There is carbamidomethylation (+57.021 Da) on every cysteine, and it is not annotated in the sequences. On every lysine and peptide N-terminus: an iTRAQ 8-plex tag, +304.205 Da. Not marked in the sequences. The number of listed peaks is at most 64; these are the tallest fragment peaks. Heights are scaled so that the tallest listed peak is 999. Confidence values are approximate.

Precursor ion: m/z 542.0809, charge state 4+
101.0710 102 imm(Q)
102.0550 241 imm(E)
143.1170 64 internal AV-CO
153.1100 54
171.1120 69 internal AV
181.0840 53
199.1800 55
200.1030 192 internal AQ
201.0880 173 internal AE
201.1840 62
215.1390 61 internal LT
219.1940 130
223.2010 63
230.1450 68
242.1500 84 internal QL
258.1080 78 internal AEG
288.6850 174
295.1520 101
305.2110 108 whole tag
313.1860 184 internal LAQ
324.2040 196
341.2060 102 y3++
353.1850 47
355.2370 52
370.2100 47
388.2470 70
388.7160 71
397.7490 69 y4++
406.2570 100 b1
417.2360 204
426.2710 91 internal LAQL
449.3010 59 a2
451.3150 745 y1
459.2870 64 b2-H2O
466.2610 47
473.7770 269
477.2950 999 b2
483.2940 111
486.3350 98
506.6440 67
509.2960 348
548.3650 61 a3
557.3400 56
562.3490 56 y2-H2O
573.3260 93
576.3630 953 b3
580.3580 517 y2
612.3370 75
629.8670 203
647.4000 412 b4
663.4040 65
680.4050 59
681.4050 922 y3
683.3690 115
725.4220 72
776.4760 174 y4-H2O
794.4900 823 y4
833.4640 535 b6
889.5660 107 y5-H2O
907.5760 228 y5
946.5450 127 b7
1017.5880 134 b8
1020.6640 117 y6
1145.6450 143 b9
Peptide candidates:
- TAVAEGLAQLILTEK | confident
Mods: only the fixed ones
Chemical formula: C83[13C]14H169N23[15N]2O29
Calculated monoisotopic mass: 2164.2928 Da
Cleavages seen: 13 of 14
From protein: ATP-dependent clp protease ATP-binding subunit (clpC, A0A6B9XNB8)
Organism: Phaeodactylum tricornutum
Neutral mass: 2164.294 Da
Stretches of unproven order: E5-G6

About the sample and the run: The sample derives from Phaeodactylum tricornutum. Experimental condition: material: cells. Digestion enzyme: trypsin. Measured on LTQ Orbitrap Velos.